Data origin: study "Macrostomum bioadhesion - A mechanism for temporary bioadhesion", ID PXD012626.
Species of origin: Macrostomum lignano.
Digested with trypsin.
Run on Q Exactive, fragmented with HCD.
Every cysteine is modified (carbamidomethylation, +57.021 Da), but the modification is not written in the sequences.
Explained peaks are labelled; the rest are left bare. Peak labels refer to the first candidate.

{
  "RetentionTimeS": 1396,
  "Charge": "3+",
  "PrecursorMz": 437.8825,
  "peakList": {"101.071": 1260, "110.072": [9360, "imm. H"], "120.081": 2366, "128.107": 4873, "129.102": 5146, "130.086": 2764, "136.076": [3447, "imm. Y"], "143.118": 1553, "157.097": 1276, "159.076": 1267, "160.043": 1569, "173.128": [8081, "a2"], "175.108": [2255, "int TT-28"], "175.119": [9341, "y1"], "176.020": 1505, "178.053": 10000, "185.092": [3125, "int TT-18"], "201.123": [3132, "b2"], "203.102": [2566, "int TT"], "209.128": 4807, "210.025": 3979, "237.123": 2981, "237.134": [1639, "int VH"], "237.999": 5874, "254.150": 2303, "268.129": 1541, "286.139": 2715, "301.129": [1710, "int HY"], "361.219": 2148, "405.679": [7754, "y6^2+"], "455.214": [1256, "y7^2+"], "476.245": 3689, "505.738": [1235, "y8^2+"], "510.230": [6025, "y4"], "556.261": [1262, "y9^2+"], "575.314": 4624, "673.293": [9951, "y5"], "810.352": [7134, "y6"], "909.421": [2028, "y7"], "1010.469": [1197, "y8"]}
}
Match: VTTTVHYGYDR
Match probability: 0.99
Backbone bonds with an ion: 7 of 10 | Stretches of unproven order: V1-T2, G8-D10